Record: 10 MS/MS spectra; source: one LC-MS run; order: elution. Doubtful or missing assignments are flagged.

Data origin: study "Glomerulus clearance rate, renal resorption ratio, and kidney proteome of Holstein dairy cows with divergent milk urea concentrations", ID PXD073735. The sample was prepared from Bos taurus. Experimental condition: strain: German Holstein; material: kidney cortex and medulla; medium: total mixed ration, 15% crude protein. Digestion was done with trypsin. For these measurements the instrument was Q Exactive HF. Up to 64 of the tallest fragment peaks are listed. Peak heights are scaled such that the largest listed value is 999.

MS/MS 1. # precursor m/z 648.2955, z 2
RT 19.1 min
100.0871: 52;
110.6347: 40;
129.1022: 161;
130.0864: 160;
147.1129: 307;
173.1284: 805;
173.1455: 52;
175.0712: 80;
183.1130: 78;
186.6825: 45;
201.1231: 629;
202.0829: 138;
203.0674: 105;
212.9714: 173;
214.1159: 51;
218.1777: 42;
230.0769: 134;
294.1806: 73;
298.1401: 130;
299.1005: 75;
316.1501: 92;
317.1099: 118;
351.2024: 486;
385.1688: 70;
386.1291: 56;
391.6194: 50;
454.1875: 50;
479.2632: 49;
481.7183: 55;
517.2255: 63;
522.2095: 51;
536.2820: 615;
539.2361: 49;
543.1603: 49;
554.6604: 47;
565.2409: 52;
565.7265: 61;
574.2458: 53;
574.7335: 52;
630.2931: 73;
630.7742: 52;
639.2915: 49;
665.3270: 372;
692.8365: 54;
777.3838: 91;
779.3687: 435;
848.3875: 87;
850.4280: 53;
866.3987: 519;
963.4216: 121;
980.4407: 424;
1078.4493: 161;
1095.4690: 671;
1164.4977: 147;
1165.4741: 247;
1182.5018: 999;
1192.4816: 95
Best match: ISDNSNEGQGFK
Confidence: 99%
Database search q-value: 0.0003
Assigned peaks:
100.0871: 52 = unassigned;
110.6347: 40 = unassigned;
129.1022: 161 = y1-18;
130.0864: 160 = y1-17;
147.1129: 307 = y1;
173.1284: 805 = a2;
173.1455: 52 = unassigned;
175.0712: 80 = int SD-28;
183.1130: 78 = b2-18;
186.6825: 45 = unassigned;
201.1231: 629 = b2;
202.0829: 138 = int NS;
203.0674: 105 = int SD;
212.9714: 173 = unassigned;
214.1159: 51 = unassigned;
218.1777: 42 = unassigned;
230.0769: 134 = int DN;
294.1806: 73 = y2;
298.1401: 130 = b3-18;
299.1005: 75 = int SDN-18;
316.1501: 92 = b3;
317.1099: 118 = int SDN;
351.2024: 486 = y3;
385.1688: 70 = unassigned;
386.1291: 56 = unassigned;
391.6194: 50 = unassigned;
454.1875: 50 = unassigned;
479.2632: 49 = y4;
481.7183: 55 = y9-18^2+;
517.2255: 63 = b5;
522.2095: 51 = unassigned;
536.2820: 615 = y5;
539.2361: 49 = y10-18^2+;
543.1603: 49 = unassigned;
554.6604: 47 = unassigned;
565.2409: 52 = unassigned;
565.7265: 61 = unassigned;
574.2458: 53 = unassigned;
574.7335: 52 = unassigned;
630.2931: 73 = unassigned;
630.7742: 52 = unassigned;
639.2915: 49 = precursor-18^2+;
665.3270: 372 = y6;
692.8365: 54 = unassigned;
777.3838: 91 = unassigned;
779.3687: 435 = y7;
848.3875: 87 = y8-18;
850.4280: 53 = unassigned;
866.3987: 519 = y8;
963.4216: 121 = y9-17;
980.4407: 424 = y9;
1078.4493: 161 = y10-17;
1095.4690: 671 = y10;
1164.4977: 147 = y11-18;
1165.4741: 247 = y11-17;
1182.5018: 999 = y11;
1192.4816: 95 = unassigned

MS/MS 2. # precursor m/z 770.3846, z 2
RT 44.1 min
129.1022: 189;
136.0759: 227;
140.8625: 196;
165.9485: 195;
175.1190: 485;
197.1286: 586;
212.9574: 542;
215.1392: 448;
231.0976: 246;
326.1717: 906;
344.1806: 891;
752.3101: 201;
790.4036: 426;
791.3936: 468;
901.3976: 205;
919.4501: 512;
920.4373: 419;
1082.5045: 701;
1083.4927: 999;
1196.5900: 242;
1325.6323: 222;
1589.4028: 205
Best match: ITEIYEGTSEIQ[Deamidated]R
Confidence: 90%
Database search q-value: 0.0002
Assigned peaks:
129.1022: 189 = unassigned;
136.0759: 227 = immonium Y;
140.8625: 196 = unassigned;
165.9485: 195 = unassigned;
175.1190: 485 = y1;
197.1286: 586 = b2-18;
212.9574: 542 = unassigned;
215.1392: 448 = b2;
231.0976: 246 = int TE;
326.1717: 906 = b3-18;
344.1806: 891 = b3;
752.3101: 201 = unassigned;
790.4036: 426 = unassigned;
791.3936: 468 = y7;
901.3976: 205 = unassigned;
919.4501: 512 = unassigned;
920.4373: 419 = y8;
1082.5045: 701 = unassigned;
1083.4927: 999 = y9;
1196.5900: 242 = y10;
1325.6323: 222 = y11;
1589.4028: 205 = unassigned

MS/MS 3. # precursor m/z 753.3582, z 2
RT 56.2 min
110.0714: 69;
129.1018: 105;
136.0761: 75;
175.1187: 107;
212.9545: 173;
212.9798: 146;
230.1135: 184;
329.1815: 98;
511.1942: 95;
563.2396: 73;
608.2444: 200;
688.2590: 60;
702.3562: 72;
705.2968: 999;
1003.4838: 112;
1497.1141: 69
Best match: TQVMELVPPANC[Trioxidation]R
Confidence: 85%
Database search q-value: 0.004
Assigned peaks:
110.0714: 69 = unassigned;
129.1018: 105 = unassigned;
136.0761: 75 = unassigned;
175.1187: 107 = y1;
212.9545: 173 = unassigned;
212.9798: 146 = unassigned;
230.1135: 184 = b2;
329.1815: 98 = b3;
511.1942: 95 = y4;
563.2396: 73 = unassigned;
608.2444: 200 = y5;
688.2590: 60 = unassigned;
702.3562: 72 = unassigned;
705.2968: 999 = y6;
1003.4838: 112 = unassigned;
1497.1141: 69 = unassigned

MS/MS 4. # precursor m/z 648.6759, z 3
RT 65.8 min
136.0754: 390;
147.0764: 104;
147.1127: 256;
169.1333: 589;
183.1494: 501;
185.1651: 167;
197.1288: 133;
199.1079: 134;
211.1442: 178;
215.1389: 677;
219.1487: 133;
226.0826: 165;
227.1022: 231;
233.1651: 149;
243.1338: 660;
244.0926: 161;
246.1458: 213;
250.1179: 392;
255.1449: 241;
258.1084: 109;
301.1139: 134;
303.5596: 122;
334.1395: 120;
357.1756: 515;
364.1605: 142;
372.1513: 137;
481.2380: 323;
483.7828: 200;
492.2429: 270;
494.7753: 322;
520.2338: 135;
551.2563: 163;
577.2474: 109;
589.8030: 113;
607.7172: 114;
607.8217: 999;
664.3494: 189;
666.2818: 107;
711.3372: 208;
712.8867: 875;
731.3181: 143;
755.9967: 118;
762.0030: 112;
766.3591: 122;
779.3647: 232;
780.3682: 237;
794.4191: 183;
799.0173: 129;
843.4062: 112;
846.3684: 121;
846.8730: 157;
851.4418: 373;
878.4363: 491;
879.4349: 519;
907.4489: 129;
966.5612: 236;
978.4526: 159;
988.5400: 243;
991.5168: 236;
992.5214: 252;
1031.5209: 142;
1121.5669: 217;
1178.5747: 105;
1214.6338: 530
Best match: LENYPIPEPGPNEVLLK, carrying a sodium ion in place of a proton (+21.982 Da) at an undetermined site
Confidence: 40%
Assigned peaks:
136.0754: 390 = immonium Y;
147.0764: 104 = unassigned;
147.1127: 256 = y1;
169.1333: 589 = unassigned;
183.1494: 501 = unassigned;
185.1651: 167 = unassigned;
197.1288: 133 = unassigned;
199.1079: 134 = unassigned;
211.1442: 178 = unassigned;
215.1389: 677 = a2;
219.1487: 133 = unassigned;
226.0826: 165 = unassigned;
227.1022: 231 = unassigned;
233.1651: 149 = unassigned;
243.1338: 660 = b2;
244.0926: 161 = unassigned;
246.1458: 213 = unassigned;
250.1179: 392 = unassigned;
255.1449: 241 = unassigned;
258.1084: 109 = unassigned;
301.1139: 134 = unassigned;
303.5596: 122 = unassigned;
334.1395: 120 = unassigned;
357.1756: 515 = b3;
364.1605: 142 = unassigned;
372.1513: 137 = unassigned;
481.2380: 323 = unassigned;
483.7828: 200 = y9^2+;
492.2429: 270 = a4;
494.7753: 322 = unassigned;
520.2338: 135 = b4;
551.2563: 163 = unassigned;
577.2474: 109 = unassigned;
589.8030: 113 = unassigned;
607.7172: 114 = unassigned;
607.8217: 999 = y11^2+;
664.3494: 189 = unassigned;
666.2818: 107 = unassigned;
711.3372: 208 = unassigned;
712.8867: 875 = y13^2+;
731.3181: 143 = unassigned;
755.9967: 118 = unassigned;
762.0030: 112 = unassigned;
766.3591: 122 = unassigned;
779.3647: 232 = unassigned;
780.3682: 237 = unassigned;
794.4191: 183 = y14^2+;
799.0173: 129 = unassigned;
843.4062: 112 = unassigned;
846.3684: 121 = unassigned;
846.8730: 157 = unassigned;
851.4418: 373 = y15^2+;
878.4363: 491 = unassigned;
879.4349: 519 = unassigned;
907.4489: 129 = y16-17^2+;
966.5612: 236 = y9;
978.4526: 159 = b8;
988.5400: 243 = unassigned;
991.5168: 236 = unassigned;
992.5214: 252 = unassigned;
1031.5209: 142 = unassigned;
1121.5669: 217 = unassigned;
1178.5747: 105 = unassigned;
1214.6338: 530 = y11

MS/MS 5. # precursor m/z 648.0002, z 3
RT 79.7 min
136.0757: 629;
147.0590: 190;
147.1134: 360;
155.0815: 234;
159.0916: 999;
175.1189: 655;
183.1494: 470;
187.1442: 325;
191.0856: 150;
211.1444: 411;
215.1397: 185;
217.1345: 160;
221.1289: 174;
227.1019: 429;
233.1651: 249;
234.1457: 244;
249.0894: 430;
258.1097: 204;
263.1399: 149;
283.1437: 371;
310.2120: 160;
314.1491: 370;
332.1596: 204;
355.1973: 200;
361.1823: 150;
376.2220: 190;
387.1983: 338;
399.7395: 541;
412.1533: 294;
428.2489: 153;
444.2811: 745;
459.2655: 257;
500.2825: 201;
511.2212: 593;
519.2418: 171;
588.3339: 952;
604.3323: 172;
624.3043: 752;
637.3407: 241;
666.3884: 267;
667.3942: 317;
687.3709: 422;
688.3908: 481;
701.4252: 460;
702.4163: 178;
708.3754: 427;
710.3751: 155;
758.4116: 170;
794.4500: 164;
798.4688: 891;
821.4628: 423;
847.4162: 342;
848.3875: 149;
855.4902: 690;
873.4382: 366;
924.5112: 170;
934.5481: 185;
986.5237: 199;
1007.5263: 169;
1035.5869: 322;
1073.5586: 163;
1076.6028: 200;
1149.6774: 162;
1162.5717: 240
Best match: TM[Oxidation]YVIPFSMGPLGSPLSK isolated at M+1
Confidence: 99%
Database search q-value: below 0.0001
Assigned peaks:
136.0757: 629 = immonium Y;
147.0590: 190 = unassigned;
147.1134: 360 = y1;
155.0815: 234 = unassigned;
159.0916: 999 = unassigned;
175.1189: 655 = unassigned;
183.1494: 470 = unassigned;
187.1442: 325 = unassigned;
191.0856: 150 = unassigned;
211.1444: 411 = unassigned;
215.1397: 185 = unassigned;
217.1345: 160 = unassigned;
221.1289: 174 = unassigned;
227.1019: 429 = unassigned;
233.1651: 249 = unassigned;
234.1457: 244 = y2;
249.0894: 430 = b2;
258.1097: 204 = unassigned;
263.1399: 149 = unassigned;
283.1437: 371 = unassigned;
310.2120: 160 = int VIP;
314.1491: 370 = int PFS-18;
332.1596: 204 = int PFS;
355.1973: 200 = int PLGS;
361.1823: 150 = unassigned;
376.2220: 190 = int YVI;
387.1983: 338 = unassigned;
399.7395: 541 = y8^2+;
412.1533: 294 = b3;
428.2489: 153 = y9^2+;
444.2811: 745 = y4;
459.2655: 257 = unassigned;
500.2825: 201 = unassigned;
511.2212: 593 = b4;
519.2418: 171 = unassigned;
588.3339: 952 = y6;
604.3323: 172 = unassigned;
624.3043: 752 = b5;
637.3407: 241 = unassigned;
666.3884: 267 = unassigned;
667.3942: 317 = unassigned;
687.3709: 422 = unassigned;
688.3908: 481 = unassigned;
701.4252: 460 = y7;
702.4163: 178 = unassigned;
708.3754: 427 = unassigned;
710.3751: 155 = unassigned;
758.4116: 170 = unassigned;
794.4500: 164 = unassigned;
798.4688: 891 = y8;
821.4628: 423 = unassigned;
847.4162: 342 = unassigned;
848.3875: 149 = unassigned;
855.4902: 690 = y9;
873.4382: 366 = unassigned;
924.5112: 170 = unassigned;
934.5481: 185 = unassigned;
986.5237: 199 = y10;
1007.5263: 169 = unassigned;
1035.5869: 322 = unassigned;
1073.5586: 163 = y11;
1076.6028: 200 = unassigned;
1149.6774: 162 = unassigned;
1162.5717: 240 = unassigned

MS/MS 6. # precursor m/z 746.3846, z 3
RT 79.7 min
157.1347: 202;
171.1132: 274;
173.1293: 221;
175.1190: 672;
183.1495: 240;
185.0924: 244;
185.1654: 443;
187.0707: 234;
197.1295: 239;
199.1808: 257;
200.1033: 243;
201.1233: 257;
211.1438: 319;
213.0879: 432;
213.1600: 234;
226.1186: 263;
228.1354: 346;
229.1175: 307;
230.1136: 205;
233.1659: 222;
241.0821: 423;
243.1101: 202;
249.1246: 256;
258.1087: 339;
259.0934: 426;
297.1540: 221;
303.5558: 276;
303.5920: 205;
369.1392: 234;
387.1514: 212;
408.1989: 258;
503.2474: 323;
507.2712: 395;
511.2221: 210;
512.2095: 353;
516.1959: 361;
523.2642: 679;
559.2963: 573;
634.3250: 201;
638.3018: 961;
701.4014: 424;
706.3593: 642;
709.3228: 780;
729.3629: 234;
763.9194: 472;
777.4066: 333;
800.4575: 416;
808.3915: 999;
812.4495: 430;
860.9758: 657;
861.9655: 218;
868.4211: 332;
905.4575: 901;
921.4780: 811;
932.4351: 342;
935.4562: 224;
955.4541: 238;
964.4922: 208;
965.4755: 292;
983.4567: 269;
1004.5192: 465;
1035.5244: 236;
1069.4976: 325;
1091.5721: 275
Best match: GAEEEPPPPLQAVLVADSFNR isolated at M+1
Confidence: 99%
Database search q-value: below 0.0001
Assigned peaks:
157.1347: 202 = unassigned;
171.1132: 274 = unassigned;
173.1293: 221 = unassigned;
175.1190: 672 = y1;
183.1495: 240 = unassigned;
185.0924: 244 = unassigned;
185.1654: 443 = unassigned;
187.0707: 234 = unassigned;
197.1295: 239 = unassigned;
199.1808: 257 = unassigned;
200.1033: 243 = unassigned;
201.1233: 257 = unassigned;
211.1438: 319 = unassigned;
213.0879: 432 = unassigned;
213.1600: 234 = unassigned;
226.1186: 263 = unassigned;
228.1354: 346 = unassigned;
229.1175: 307 = unassigned;
230.1136: 205 = a3;
233.1659: 222 = unassigned;
241.0821: 423 = unassigned;
243.1101: 202 = unassigned;
249.1246: 256 = unassigned;
258.1087: 339 = b3;
259.0934: 426 = unassigned;
297.1540: 221 = unassigned;
303.5558: 276 = unassigned;
303.5920: 205 = unassigned;
369.1392: 234 = b4-18;
387.1514: 212 = b4;
408.1989: 258 = unassigned;
503.2474: 323 = unassigned;
507.2712: 395 = unassigned;
511.2221: 210 = unassigned;
512.2095: 353 = unassigned;
516.1959: 361 = b5;
523.2642: 679 = y4;
559.2963: 573 = unassigned;
634.3250: 201 = unassigned;
638.3018: 961 = y5;
701.4014: 424 = unassigned;
706.3593: 642 = unassigned;
709.3228: 780 = y6;
729.3629: 234 = unassigned;
763.9194: 472 = y14^2+;
777.4066: 333 = unassigned;
800.4575: 416 = unassigned;
808.3915: 999 = y7;
812.4495: 430 = y15^2+;
860.9758: 657 = y16^2+;
861.9655: 218 = unassigned;
868.4211: 332 = unassigned;
905.4575: 901 = unassigned;
921.4780: 811 = y8;
932.4351: 342 = unassigned;
935.4562: 224 = unassigned;
955.4541: 238 = unassigned;
964.4922: 208 = unassigned;
965.4755: 292 = unassigned;
983.4567: 269 = unassigned;
1004.5192: 465 = unassigned;
1035.5244: 236 = unassigned;
1069.4976: 325 = unassigned;
1091.5721: 275 = y10

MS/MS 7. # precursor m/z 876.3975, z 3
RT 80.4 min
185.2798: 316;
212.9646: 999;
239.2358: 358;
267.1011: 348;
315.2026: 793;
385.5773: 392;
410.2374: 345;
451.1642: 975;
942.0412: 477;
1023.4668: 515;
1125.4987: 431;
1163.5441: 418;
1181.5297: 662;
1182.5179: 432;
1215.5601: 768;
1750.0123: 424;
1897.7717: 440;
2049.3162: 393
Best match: LLNNWDVC[Propionamide]ADMVGTFTDTEDPAK isolated at M+1
Confidence: 60%
Assigned peaks:
185.2798: 316 = unassigned;
212.9646: 999 = unassigned;
239.2358: 358 = unassigned;
267.1011: 348 = unassigned;
315.2026: 793 = y3;
385.5773: 392 = unassigned;
410.2374: 345 = unassigned;
451.1642: 975 = unassigned;
942.0412: 477 = unassigned;
1023.4668: 515 = y9;
1125.4987: 431 = unassigned;
1163.5441: 418 = y11-18;
1181.5297: 662 = y11;
1182.5179: 432 = unassigned;
1215.5601: 768 = b10;
1750.0123: 424 = unassigned;
1897.7717: 440 = unassigned;
2049.3162: 393 = unassigned

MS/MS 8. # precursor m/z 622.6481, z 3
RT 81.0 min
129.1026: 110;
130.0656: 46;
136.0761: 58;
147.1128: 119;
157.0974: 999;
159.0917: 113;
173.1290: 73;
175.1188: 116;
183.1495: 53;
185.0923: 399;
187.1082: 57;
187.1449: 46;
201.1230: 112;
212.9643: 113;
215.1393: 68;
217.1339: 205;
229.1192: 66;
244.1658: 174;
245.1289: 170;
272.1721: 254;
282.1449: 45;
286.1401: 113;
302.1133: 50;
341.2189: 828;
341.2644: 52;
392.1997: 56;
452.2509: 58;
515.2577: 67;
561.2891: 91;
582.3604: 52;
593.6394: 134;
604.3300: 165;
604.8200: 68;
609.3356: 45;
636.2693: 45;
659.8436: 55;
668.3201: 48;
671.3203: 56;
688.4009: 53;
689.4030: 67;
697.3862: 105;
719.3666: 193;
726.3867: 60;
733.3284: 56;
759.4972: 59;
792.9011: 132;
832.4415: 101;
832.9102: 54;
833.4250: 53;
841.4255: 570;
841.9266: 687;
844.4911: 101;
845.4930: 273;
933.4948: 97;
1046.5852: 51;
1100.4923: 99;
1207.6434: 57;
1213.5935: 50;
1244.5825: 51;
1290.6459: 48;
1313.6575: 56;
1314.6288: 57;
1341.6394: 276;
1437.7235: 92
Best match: SPPFFEDLTLDLQPPK with a sodium ion in place of a proton (+21.982 Da) (unlocalised)
Confidence: 90%
Assigned peaks:
129.1026: 110 = y1-18;
130.0656: 46 = unassigned;
136.0761: 58 = unassigned;
147.1128: 119 = y1;
157.0974: 999 = a2;
159.0917: 113 = unassigned;
173.1290: 73 = unassigned;
175.1188: 116 = unassigned;
183.1495: 53 = unassigned;
185.0923: 399 = b2;
187.1082: 57 = unassigned;
187.1449: 46 = int LT-28;
201.1230: 112 = int DL-28;
212.9643: 113 = unassigned;
215.1393: 68 = int LT;
217.1339: 205 = int PF-28;
229.1192: 66 = int DL;
244.1658: 174 = y2;
245.1289: 170 = int PF;
272.1721: 254 = unassigned;
282.1449: 45 = b3;
286.1401: 113 = unassigned;
302.1133: 50 = unassigned;
341.2189: 828 = y3;
341.2644: 52 = unassigned;
392.1997: 56 = int PFF;
452.2509: 58 = y4-17;
515.2577: 67 = unassigned;
561.2891: 91 = y14^3+;
582.3604: 52 = y5;
593.6394: 134 = y15^3+;
604.3300: 165 = unassigned;
604.8200: 68 = unassigned;
609.3356: 45 = unassigned;
636.2693: 45 = int PFFED;
659.8436: 55 = unassigned;
668.3201: 48 = unassigned;
671.3203: 56 = unassigned;
688.4009: 53 = unassigned;
689.4030: 67 = unassigned;
697.3862: 105 = unassigned;
719.3666: 193 = y6;
726.3867: 60 = unassigned;
733.3284: 56 = unassigned;
759.4972: 59 = unassigned;
792.9011: 132 = y13^2+;
832.4415: 101 = unassigned;
832.9102: 54 = y14-17^2+;
833.4250: 53 = unassigned;
841.4255: 570 = y14^2+;
841.9266: 687 = y14^2+ iso1;
844.4911: 101 = unassigned;
845.4930: 273 = unassigned;
933.4948: 97 = y8;
1046.5852: 51 = y9;
1100.4923: 99 = unassigned;
1207.6434: 57 = unassigned;
1213.5935: 50 = unassigned;
1244.5825: 51 = unassigned;
1290.6459: 48 = y11;
1313.6575: 56 = unassigned;
1314.6288: 57 = unassigned;
1341.6394: 276 = unassigned;
1437.7235: 92 = y12

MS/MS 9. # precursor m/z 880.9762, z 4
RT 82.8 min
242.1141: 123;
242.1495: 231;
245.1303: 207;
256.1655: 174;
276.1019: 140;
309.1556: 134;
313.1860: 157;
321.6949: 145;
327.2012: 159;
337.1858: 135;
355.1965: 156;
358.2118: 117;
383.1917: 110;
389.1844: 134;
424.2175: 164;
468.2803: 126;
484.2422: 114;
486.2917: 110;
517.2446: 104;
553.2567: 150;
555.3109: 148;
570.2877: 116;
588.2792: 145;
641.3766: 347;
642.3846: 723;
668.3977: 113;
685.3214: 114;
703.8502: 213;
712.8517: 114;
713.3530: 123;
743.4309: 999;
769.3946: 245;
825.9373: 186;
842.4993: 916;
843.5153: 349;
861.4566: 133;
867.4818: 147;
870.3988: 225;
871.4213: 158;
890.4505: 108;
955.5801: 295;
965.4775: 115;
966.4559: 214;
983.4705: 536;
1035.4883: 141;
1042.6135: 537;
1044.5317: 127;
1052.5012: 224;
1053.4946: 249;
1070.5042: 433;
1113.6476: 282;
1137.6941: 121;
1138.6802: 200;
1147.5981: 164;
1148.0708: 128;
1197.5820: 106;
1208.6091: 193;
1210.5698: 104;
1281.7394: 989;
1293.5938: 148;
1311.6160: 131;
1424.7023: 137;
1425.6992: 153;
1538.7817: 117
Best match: AALANEDGQISPGSLLLAGAIAGM[Oxidation]PAASLVTPADVIK isolated at M+2
Confidence: 90%
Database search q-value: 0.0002
Assigned peaks:
242.1141: 123 = int SPG;
242.1495: 231 = int QI;
245.1303: 207 = unassigned;
256.1655: 174 = b3;
276.1019: 140 = int AGM[Oxidation];
309.1556: 134 = unassigned;
313.1860: 157 = y6-17^2+;
321.6949: 145 = y6^2+;
327.2012: 159 = b4;
337.1858: 135 = unassigned;
355.1965: 156 = int ISPG;
358.2118: 117 = unassigned;
383.1917: 110 = int PADV;
389.1844: 134 = int IAGM[Oxidation];
424.2175: 164 = b5-17;
468.2803: 126 = int PGSLL;
484.2422: 114 = unassigned;
486.2917: 110 = unassigned;
517.2446: 104 = unassigned;
553.2567: 150 = b6-17;
555.3109: 148 = unassigned;
570.2877: 116 = b6;
588.2792: 145 = unassigned;
641.3766: 347 = y13^2+;
642.3846: 723 = y6;
668.3977: 113 = unassigned;
685.3214: 114 = b7;
703.8502: 213 = unassigned;
712.8517: 114 = unassigned;
713.3530: 123 = unassigned;
743.4309: 999 = y7;
769.3946: 245 = unassigned;
825.9373: 186 = unassigned;
842.4993: 916 = y8;
843.5153: 349 = unassigned;
861.4566: 133 = unassigned;
867.4818: 147 = unassigned;
870.3988: 225 = b9;
871.4213: 158 = unassigned;
890.4505: 108 = unassigned;
955.5801: 295 = y9;
965.4775: 115 = b10-18;
966.4559: 214 = b10-17;
983.4705: 536 = b10;
1035.4883: 141 = unassigned;
1042.6135: 537 = y10;
1044.5317: 127 = unassigned;
1052.5012: 224 = b11-18;
1053.4946: 249 = b11-17;
1070.5042: 433 = b11;
1113.6476: 282 = y11;
1137.6941: 121 = unassigned;
1138.6802: 200 = unassigned;
1147.5981: 164 = unassigned;
1148.0708: 128 = unassigned;
1197.5820: 106 = unassigned;
1208.6091: 193 = unassigned;
1210.5698: 104 = unassigned;
1281.7394: 989 = y13;
1293.5938: 148 = b14-18;
1311.6160: 131 = b14;
1424.7023: 137 = b15;
1425.6992: 153 = b15 iso1;
1538.7817: 117 = unassigned

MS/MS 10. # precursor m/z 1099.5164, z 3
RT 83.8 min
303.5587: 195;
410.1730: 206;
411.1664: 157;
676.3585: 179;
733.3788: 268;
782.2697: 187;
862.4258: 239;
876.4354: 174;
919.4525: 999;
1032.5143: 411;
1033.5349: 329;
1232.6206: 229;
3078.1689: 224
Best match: AMDYDWDPEGTGLSVVYYTVLGEGSNSGAIK isolated at M+2
Confidence: 60%
Assigned peaks:
303.5587: 195 = unassigned;
410.1730: 206 = unassigned;
411.1664: 157 = unassigned;
676.3585: 179 = y7;
733.3788: 268 = y8;
782.2697: 187 = b6;
862.4258: 239 = y9;
876.4354: 174 = unassigned;
919.4525: 999 = y10;
1032.5143: 411 = y11;
1033.5349: 329 = unassigned;
1232.6206: 229 = y13;
3078.1689: 224 = unassigned